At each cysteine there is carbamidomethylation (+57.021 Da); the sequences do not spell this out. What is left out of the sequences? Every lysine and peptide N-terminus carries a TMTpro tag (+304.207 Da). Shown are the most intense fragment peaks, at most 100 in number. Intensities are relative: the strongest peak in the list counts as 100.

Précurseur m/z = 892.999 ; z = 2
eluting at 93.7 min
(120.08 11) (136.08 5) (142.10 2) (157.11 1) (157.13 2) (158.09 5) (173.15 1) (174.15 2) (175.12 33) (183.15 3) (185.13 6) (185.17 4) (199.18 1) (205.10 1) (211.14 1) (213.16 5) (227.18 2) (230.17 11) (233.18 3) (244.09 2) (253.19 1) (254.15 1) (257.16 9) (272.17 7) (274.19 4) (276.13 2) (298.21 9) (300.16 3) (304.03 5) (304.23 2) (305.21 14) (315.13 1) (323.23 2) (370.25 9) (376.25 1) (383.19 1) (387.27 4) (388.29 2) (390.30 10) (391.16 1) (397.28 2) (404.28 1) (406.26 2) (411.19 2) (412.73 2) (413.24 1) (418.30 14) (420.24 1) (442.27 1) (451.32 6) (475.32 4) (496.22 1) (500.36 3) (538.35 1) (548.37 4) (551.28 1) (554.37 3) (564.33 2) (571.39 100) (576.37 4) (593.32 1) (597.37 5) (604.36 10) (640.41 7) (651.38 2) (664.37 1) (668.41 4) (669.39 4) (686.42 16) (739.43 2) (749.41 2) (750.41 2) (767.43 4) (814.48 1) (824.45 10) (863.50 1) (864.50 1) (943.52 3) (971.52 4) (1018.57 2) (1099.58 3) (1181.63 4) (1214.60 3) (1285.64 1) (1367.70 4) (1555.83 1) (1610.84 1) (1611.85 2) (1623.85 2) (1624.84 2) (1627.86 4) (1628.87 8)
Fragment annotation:
m/z 175.12: y1 +R
m/z 274.19: y2 +V
m/z 387.27: y3 +L
m/z 500.36: y4 +I
m/z 571.39: y5 +A
m/z 686.42: y6 +N[Deamidated]
m/z 814.48: y7 +Q
m/z 1018.57: y9 +GF
m/z 1181.63: y10 +Y
m/z 1367.70: y12 +GE
m/z 418.30: b1 +L
m/z 475.32: b2 +G
m/z 604.36: b3 +E
m/z 767.43: b4 +Y
m/z 824.45: b5 +G
m/z 971.52: b6 +F
m/z 1099.58: b7 +Q
m/z 1214.60: b8 +N[Deamidated]
m/z 1285.64: b9 +A
m/z 157.11: y1-H2O
m/z 158.09: y1-NH3
m/z 257.16: y2-NH3
m/z 370.25: y3-NH3
m/z 554.37: y5-NH3
m/z 669.39: y6-NH3
m/z 749.41: b4-H2O
m/z 390.30: a1
m/z 576.37: a3
m/z 739.43: a4
m/z 943.52: a6
m/z 157.13: internal-AI-CO
m/z 185.13: internal-AI
m/z 185.17: internal-LV-CO
m/z 199.18: internal-IL-CO
m/z 205.10: internal-GF
m/z 213.16: internal-LV
m/z 227.18: internal-IL
m/z 244.09: internal-QN[Deamidated]
m/z 276.13: internal-FQ
m/z 298.21: internal-AIL
m/z 300.16: internal-N[Deamidated]AI
m/z 315.13: internal-QN[Deamidated]A
m/z 391.16: internal-FQN[Deamidated]
m/z 397.28: internal-AILV
m/z 413.24: internal-N[Deamidated]AIL
m/z 496.22: internal-YGFQ
m/z 120.08: imm F
m/z 136.08: imm Y
m/z 305.21: intact tag
Suggested sequence: LGEYGFQN[Deamidated]AILVR (0.85); alternatively LGEYGFQN[Deamidated]ALIVR (0.15)
The sequence fits with Ile and with Leu.
Chemical formula: C76[13C]7H130N18[15N]2O23; Monoisotopic mass: 1783.9793 Da; Explained intensity: 76%; Residues the ladder does not order: none

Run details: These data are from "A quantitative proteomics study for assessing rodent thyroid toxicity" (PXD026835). The sample under study is from Rattus norvegicus. Sample conditions: strain: Wistar (RjHan:WI), male; material: liver; fraction: 1. Proteolysis: trypsin. Spectra from Q Exactive HF, fragmentation method HCD.